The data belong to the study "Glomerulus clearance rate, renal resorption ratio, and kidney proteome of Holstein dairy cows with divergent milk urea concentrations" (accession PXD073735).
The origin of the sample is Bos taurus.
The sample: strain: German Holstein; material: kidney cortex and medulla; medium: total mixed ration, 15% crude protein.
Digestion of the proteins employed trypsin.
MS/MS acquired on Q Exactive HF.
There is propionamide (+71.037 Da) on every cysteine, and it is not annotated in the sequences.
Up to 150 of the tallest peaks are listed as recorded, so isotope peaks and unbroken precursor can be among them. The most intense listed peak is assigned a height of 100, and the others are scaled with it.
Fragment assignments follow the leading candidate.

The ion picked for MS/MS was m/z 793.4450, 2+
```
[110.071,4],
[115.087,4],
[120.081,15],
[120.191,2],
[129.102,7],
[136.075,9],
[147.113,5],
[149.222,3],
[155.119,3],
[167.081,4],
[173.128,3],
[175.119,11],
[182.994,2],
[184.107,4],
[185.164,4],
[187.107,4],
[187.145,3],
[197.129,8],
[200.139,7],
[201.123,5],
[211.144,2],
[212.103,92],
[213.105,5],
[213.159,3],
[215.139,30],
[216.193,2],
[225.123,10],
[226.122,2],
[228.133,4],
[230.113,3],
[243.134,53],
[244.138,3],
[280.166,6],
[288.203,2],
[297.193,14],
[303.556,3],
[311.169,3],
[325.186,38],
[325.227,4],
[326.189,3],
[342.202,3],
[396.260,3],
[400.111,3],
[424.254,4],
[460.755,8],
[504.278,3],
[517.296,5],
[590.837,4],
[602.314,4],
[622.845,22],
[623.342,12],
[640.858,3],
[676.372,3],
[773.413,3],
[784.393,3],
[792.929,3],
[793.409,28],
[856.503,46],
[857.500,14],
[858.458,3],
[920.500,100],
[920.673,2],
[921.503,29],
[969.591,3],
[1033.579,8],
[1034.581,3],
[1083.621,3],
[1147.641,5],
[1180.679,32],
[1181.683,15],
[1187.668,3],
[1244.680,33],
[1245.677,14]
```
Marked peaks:
- 175.119: y(1) +R
- 288.203: y(2) +L
- 920.500: y(7)
- 460.755: y(7)²⁺
- 1033.579: y(8) +I
- 517.296: y(8)²⁺
- 1244.680: y(10) +PN
- 622.845: y(10)²⁺
- 243.134: b(2) +EL
- 342.202: b(3) +V
- 856.503: y(7)-CH4SO
- 969.591: y(8)-CH4SO
- 1180.679: y(10)-CH4SO
- 225.123: b(2)-H2O
- 215.139: a(2)
- 184.107: PN-CO internal
- 185.164: LV-CO internal
- 197.129: VP internal
- 200.139: NI-CO internal
- 211.144: IP internal
- 212.103: PN internal
- 213.159: LV internal
- 228.133: NI internal
- 311.169: VPN internal
- 325.186: PNI internal
- 424.254: LVPN internal
- 120.081: immonium F
- 213.105: PN internal 13C
- 244.138: b(2) 13C
- 326.189: PNI internal 13C
- 623.342: y(10)²⁺ 13C
- 857.500: y(7)-CH4SO 13C
- 921.503: y(7) 13C
- 1034.581: y(8) 13C
- 1181.683: y(10)-CH4SO 13C
- 1245.677: y(10) 13C
Peptide call: ELVPNIPFQM[Oxidation]LLR (confidence 99%)
Modified residues: oxidation on M10 | Calculated mass: 1584.8698 Da | Explained intensity: 80% | Bonds covered: 6 of 12 | Species: Bos taurus | Order taken from the database: E1-L2, P4-N5, P7-L11